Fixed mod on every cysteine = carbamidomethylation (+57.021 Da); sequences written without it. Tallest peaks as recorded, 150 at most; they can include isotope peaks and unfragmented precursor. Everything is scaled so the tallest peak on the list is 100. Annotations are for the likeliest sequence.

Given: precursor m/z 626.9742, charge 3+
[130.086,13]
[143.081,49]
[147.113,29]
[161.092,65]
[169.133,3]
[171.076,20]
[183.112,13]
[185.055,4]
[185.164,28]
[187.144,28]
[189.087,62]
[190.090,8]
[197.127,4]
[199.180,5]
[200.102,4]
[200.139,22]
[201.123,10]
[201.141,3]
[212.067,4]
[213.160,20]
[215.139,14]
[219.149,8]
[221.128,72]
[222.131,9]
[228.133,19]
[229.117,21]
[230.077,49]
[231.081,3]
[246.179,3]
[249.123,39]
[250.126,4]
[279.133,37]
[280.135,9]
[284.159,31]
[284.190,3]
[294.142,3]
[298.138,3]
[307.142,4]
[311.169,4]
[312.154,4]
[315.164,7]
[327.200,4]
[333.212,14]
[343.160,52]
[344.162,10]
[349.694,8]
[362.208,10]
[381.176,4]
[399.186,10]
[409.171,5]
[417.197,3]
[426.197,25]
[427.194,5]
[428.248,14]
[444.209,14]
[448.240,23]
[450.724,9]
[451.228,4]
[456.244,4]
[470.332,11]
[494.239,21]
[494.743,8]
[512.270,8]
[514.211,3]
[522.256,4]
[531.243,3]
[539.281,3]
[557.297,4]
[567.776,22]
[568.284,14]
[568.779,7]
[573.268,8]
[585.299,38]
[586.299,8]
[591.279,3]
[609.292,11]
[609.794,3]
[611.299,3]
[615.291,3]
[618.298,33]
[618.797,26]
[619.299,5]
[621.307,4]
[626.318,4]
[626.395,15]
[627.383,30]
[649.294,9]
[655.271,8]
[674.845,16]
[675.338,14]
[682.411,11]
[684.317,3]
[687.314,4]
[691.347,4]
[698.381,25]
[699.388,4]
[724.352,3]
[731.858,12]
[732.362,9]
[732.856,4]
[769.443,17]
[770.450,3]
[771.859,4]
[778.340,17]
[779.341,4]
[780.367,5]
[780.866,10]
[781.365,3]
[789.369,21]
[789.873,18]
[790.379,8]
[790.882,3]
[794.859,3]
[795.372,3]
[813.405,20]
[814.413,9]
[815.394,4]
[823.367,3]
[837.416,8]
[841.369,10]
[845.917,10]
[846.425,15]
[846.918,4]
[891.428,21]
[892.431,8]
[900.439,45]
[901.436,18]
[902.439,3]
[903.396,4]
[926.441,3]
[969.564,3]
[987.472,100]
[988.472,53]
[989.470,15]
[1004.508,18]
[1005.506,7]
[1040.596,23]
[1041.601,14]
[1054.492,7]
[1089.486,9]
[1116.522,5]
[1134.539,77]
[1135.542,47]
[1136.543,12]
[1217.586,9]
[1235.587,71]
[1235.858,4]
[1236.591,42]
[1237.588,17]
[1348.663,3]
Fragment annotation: 130.086 -> y1-NH3+ | 147.113 -> y1+ | 161.092 -> a2+ | 171.076 -> b2-H2O+ | 187.144 -> TL-CO internal | 189.087 -> b2+ | 190.090 -> b2+ isotope | 197.127 -> TL-H2O internal | 200.139 -> NL-CO internal | 201.123 -> LD-CO internal | 201.141 -> NL-CO internal isotope | 215.139 -> TL internal | 221.128 -> TF-CO internal | 222.131 -> TF-CO internal isotope | 228.133 -> NL internal | 229.117 -> LD internal | 230.077 -> DN internal | 231.081 -> DN internal isotope | 246.179 -> y2+ | 249.123 -> TF internal | 250.126 -> TF internal isotope | 284.159 -> b3-H2O+ | 333.212 -> y3+ | 343.160 -> LDN internal | 344.162 -> LDN internal isotope | 349.694 -> y6++ | 362.208 -> LTF internal | 399.186 -> b4-H2O+ | 417.197 -> b4+ | 444.209 -> TLDN internal | 448.240 -> y4+ | 450.724 -> y8++ | 451.228 -> y8++ isotope | 456.244 -> LDNL internal | 494.239 -> y9++ | 494.743 -> y9++ isotope | 514.211 -> b5-NH3+ | 531.243 -> b5+ | 567.776 -> y10++ | 585.299 -> y5+ | 586.299 -> y5+ isotope | 609.292 -> y11-H2O++ | 609.794 -> y11-H2O++ isotope | 618.298 -> y11++ | 618.797 -> y11++ isotope | 619.299 -> y11++ 2nd isotope | 674.845 -> y12++ | 698.381 -> y6+ | 699.388 -> y6+ isotope | 731.858 -> y13++ | 732.362 -> y13++ isotope | 780.367 -> y14-H2O++ | 780.866 -> y14-NH3++ | 781.365 -> y14-NH3++ isotope | 789.369 -> y14++ | 789.873 -> y14++ isotope | 790.379 -> y14++ 2nd isotope | 790.882 -> y14++ 3rd isotope | 813.405 -> y7+ | 814.413 -> y7+ isotope | 845.917 -> y15++ | 846.425 -> y15++ isotope | 900.439 -> y8+ | 901.436 -> y8+ isotope | 902.439 -> y8+ 2nd isotope | 987.472 -> y9+ | 988.472 -> y9+ isotope | 989.470 -> y9+ 2nd isotope | 1116.522 -> y10-H2O+ | 1134.539 -> y10+ | 1135.542 -> y10+ isotope | 1136.543 -> y10+ 2nd isotope | 1217.586 -> y11-H2O+ | 1235.587 -> y11+ | 1236.591 -> y11+ isotope | 1237.588 -> y11+ 2nd isotope | 1348.663 -> y12+
Proposed peptides:
1. STLDNLTFSSDLHDSVK (near certain, 99%)
Calculated monoisotopic mass: 1877.9007 Da | Intensity explained: 71% | From protein: Uncharacterized protein (NEZAVI_LOCUS9115, A0A9P0HDC6) | Location: 90-106 | Measured neutral mass: 1877.901 Da

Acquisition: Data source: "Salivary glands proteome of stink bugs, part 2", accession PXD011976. Sample: Nezara viridula. Conditions of this sample: material: salivary glands; sex and stage: mature female; extract: soluble protein extract, trypsin digest. For digestion, trypsin was used. Instrument: Q Exactive Plus.